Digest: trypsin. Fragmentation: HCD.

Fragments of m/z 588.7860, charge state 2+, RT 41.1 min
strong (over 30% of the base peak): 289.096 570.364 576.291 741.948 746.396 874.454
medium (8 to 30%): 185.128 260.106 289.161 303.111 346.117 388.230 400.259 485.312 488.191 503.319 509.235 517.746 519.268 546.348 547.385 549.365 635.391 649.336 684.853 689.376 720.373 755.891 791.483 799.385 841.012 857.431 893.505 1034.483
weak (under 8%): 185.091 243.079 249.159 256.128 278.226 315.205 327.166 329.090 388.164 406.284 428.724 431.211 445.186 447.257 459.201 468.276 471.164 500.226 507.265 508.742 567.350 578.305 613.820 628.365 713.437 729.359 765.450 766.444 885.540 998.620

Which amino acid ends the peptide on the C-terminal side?
Arginine, R.

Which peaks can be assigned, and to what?
289.096 -> int(C(cam)Q) | 289.161 -> y(2) | 303.111 -> b(2) | 346.117 -> int(C(cam)QG) | 388.230 -> y(3) | 459.201 -> int(C(cam)QGI) | 471.164 -> b(4)-NH3 | 488.191 -> b(4) | 509.235 -> y(9)-NH3++ | 517.746 -> y(9)++ | 519.268 -> y(4) | 576.291 -> y(5) | 689.376 -> y(6) | 746.396 -> y(7) | 857.431 -> y(8)-NH3 | 874.454 -> y(8) | 1034.483 -> y(9)

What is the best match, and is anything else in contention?
(carb)-VC(cam)QGIGMVNR (confidence 0.99)

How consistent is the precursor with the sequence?
Against the calculated m/z of 588.7843, the error is +3.0 ppm.

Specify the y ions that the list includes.
y2, y3, y4, y5, y6, y7, y8 and y9.

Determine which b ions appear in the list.
b2 and b4.